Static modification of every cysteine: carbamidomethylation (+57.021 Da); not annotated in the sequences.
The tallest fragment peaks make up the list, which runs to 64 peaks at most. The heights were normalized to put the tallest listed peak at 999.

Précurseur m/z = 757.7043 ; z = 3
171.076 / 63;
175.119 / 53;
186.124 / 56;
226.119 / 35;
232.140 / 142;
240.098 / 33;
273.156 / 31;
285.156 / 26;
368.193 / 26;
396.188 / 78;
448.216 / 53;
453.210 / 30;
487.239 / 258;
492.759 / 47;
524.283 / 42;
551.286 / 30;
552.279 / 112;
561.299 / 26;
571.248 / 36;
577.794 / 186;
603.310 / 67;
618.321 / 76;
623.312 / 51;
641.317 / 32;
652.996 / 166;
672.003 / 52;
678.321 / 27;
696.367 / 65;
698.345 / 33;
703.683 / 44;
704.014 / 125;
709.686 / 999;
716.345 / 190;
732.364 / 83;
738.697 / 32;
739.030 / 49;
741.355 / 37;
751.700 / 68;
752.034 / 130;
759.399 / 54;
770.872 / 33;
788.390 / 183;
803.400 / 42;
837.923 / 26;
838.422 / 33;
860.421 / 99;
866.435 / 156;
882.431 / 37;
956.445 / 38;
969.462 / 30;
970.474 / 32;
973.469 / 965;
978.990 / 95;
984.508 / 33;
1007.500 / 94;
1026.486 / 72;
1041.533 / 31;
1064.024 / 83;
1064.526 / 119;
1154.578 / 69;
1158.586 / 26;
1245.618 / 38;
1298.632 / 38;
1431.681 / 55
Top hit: GSP[Oxidation]GP[Oxidation]QGVKGESGKP[Oxidation]GANGLSGER [0.40]
Neutral mass: 2270.091 Da
Ions assigned:
171.076 / 63 (internal-P[Oxidation]G);
175.119 / 53 (y1);
186.124 / 56 (internal-KG);
226.119 / 35 (?);
232.140 / 142 (?);
240.098 / 33 (b3-H2O);
273.156 / 31 (internal-SGK);
285.156 / 26 (internal-QGV);
368.193 / 26 (?);
396.188 / 78 (?);
448.216 / 53 (y4);
453.210 / 30 (?);
487.239 / 258 (y10++);
492.759 / 47 (?);
524.283 / 42 (?);
551.286 / 30 (y11++);
552.279 / 112 (?);
561.299 / 26 (y5);
571.248 / 36 (?);
577.794 / 186 (?);
603.310 / 67 (?);
618.321 / 76 (y6);
623.312 / 51 (y13++);
641.317 / 32 (?);
652.996 / 166 (?);
672.003 / 52 (y21+++);
678.321 / 27 (?);
696.367 / 65 (?);
698.345 / 33 (?);
703.683 / 44 (?);
704.014 / 125 (?);
709.686 / 999 (y22+++);
716.345 / 190 (y15++);
732.364 / 83 (y7);
738.697 / 32 (y23+++);
739.030 / 49 (y23+++ iso1);
741.355 / 37 (?);
751.700 / 68 (p-H2O+++);
752.034 / 130 (p-NH3+++);
759.399 / 54 (?);
770.872 / 33 (?);
788.390 / 183 (?);
803.400 / 42 (y8);
837.923 / 26 (?);
838.422 / 33 (?);
860.421 / 99 (y9);
866.435 / 156 (?);
882.431 / 37 (?);
956.445 / 38 (y10-NH3);
969.462 / 30 (?);
970.474 / 32 (y20-NH3++);
973.469 / 965 (y10);
978.990 / 95 (y20++);
984.508 / 33 (?);
1007.500 / 94 (y21++);
1026.486 / 72 (b11);
1041.533 / 31 (?);
1064.024 / 83 (y22++);
1064.526 / 119 (y22++ iso1);
1154.578 / 69 (?);
1158.586 / 26 (y12);
1245.618 / 38 (y13);
1298.632 / 38 (b14);
1431.681 / 55 (y15)

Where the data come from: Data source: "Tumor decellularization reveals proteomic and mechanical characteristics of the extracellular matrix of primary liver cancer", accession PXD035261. This one is from Homo sapiens. Enzyme: trypsin. Fragmentation by HCD; spectra measured on Orbitrap Fusion Lumos.